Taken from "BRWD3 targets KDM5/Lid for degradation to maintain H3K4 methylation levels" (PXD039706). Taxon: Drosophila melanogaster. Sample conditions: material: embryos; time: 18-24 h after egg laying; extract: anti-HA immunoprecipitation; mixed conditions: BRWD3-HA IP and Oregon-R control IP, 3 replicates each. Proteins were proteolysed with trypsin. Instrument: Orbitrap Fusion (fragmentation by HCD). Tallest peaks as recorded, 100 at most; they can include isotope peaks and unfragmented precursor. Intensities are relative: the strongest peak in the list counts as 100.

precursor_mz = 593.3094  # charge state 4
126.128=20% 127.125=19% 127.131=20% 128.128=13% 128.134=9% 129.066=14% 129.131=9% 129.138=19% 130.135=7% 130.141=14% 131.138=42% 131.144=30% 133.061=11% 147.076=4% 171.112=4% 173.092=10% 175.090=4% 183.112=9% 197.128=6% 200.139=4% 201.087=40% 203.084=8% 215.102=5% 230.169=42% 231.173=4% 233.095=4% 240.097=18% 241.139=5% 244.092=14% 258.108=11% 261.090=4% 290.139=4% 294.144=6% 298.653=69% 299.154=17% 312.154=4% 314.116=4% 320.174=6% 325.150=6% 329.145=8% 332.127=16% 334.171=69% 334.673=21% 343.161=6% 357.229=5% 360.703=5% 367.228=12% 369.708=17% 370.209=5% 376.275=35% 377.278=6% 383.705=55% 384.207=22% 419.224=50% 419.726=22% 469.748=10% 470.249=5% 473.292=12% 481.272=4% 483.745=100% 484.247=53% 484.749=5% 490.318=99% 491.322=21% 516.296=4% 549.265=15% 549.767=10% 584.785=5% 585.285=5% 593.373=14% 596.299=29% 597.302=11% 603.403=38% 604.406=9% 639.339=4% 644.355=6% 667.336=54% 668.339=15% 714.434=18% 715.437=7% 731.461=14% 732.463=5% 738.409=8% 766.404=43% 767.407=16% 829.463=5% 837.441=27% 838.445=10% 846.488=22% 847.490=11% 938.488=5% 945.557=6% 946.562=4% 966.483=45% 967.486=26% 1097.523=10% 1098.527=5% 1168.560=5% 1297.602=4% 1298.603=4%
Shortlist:
* (tmt)-HNDAVAEMAEQVDQLNK(tmt): firm
Mods: a TMT 6/10/11-plex tag on the N-terminus and a TMT 6/10/11-plex tag on K17
Chemical formula: C94[13C]8H166N26[15N]2O34S
Calculated mass: 2369.2051 Da
Precursor mass error: +1.4 ppm
Share of listed intensity explained: 92%
Bond coverage: 16 of 16
Observed mass: 2369.208 Da
Fragment matches:
  483.75 b7^2+
  490.32 y2
  334.17 b4^2+
  298.65 b3^2+
  383.71 b5^2+
  667.34 b4
  484.25 b7^2+ isotope
  419.22 b6^2+
  966.48 b7
  766.40 b5
  230.17 intact tag
  131.14 reporter
  201.09 AE internal
  603.40 y3
  376.28 y1
  131.14 reporter
  596.30 b3
  837.44 b6
  967.49 b7 isotope
  384.21 b5^2+ isotope
  846.49 y5
  419.73 b6^2+ isotope
  334.67 b4^2+ isotope
  491.32 y2 isotope
  126.13 reporter
  127.13 reporter
  127.13 reporter
  129.14 reporter
  714.43 y4-17
  240.10 EQ-18 internal
  299.15 b3^2+ isotope
  332.13 AEM internal
  767.41 b5 isotope
  668.34 b4 isotope
  549.27 b8^2+
  130.14 reporter
  244.09 DQ internal
  731.46 y4
  128.13 reporter
  473.29 y2-17
  367.23 b1
  258.11 EQ internal
  597.30 b3 isotope
  847.49 y5 isotope
  1097.52 b8
  838.45 b6 isotope
  549.77 b8^2+ isotope
  173.09 AE-28 internal
  129.13 reporter
  604.41 y3 isotope
  128.13 reporter
  738.41 a5
  203.08 MA internal
  329.15 AEQ internal
  130.14 reporter
  715.44 y4-17 isotope
  343.16 QVD internal
  377.28 y1 isotope
  945.56 y6
  1168.56 b9
  829.46 y5-17
  1098.53 b8 isotope
  215.10 VD internal
  241.14 b2^2+
  732.46 y4 isotope
  484.75 b7^2+ 2nd isotope
  584.79 b9^2+
  938.49 a7
  585.29 b9^2+ isotope
  481.27 b2
  261.09 EM internal
  1298.60 b10 isotope
  171.11 AV internal
  175.09 MA-28 internal
  290.14 b3-17^2+
  314.12 AEM-18 internal
  946.56 y6 isotope
  1297.60 b10
  233.10 EM-28 internal
  639.34 a4
  231.17 intact tag isotope